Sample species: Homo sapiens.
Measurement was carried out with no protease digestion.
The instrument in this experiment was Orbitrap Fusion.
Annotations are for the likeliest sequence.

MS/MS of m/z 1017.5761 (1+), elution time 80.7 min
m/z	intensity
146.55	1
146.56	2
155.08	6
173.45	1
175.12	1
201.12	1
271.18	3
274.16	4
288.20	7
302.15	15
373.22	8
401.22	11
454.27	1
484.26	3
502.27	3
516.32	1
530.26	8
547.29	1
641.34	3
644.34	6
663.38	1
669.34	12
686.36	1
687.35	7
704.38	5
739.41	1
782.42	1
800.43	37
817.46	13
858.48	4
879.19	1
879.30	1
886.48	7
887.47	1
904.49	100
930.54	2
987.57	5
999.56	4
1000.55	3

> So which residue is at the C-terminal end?
Leucine or isoleucine, L/I.

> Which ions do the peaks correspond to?
y2 at 288.20, y4 at 516.32, y5 at 663.38, y7 at 817.46, y8 at 930.54, b2 at 201.12, b5 at 502.27, b8 at 886.48, y7-NH3 at 800.43, b5-H2O at 484.26, a8 at 858.48, prec-H2O at 999.56, prec-NH3 at 1000.55, int(PGF) at 302.15, int(PGFV) at 401.22, int(PGFVE) at 530.26, int(PGFVER) at 686.36

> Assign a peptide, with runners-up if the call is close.
* SIPGFVERL - secure

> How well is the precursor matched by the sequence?
Referenced to the computed m/z of 1017.5728, the error is +3.3 ppm.

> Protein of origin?
Short transient receptor potential channel 4-associated protein (TRPC4AP, Q8TEL6), residues 293 to 301.